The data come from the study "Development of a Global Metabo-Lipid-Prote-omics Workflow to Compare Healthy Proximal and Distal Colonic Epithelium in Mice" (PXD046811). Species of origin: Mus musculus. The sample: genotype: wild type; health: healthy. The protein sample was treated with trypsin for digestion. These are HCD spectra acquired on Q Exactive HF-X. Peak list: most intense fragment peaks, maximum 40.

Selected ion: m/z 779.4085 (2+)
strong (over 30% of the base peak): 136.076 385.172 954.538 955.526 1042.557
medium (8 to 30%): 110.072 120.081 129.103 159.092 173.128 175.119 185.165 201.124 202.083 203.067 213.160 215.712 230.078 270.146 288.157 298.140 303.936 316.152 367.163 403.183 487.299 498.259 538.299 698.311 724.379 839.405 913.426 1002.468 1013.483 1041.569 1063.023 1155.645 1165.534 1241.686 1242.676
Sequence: DSISLSPEQ[+0.9840]LAQLR - fairly confident
Mods: deamidation on Q9 | Chemical formula: C66H112N18O25 | Calculated mass: 1556.8046 Da | Matched intensity: 48% | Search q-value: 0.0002 | Protein match: Carbonic anhydrase 1 (Ca1, P13634) | Protein's organism: Mus musculus | Residues whose order the peaks leave open: D1-S2, P7-L10, A11-L13
Labelled peaks:
955.526: y8
1042.557: y9
385.172: b4-H2O
298.140: b3-H2O
1242.676: y11
201.124: internal SI
403.183: b4
175.119: y1
1155.645: y10
316.152: b3
288.157: a3
173.128: internal SI-CO
203.067: b2
487.299: y4
498.259: b5-H2O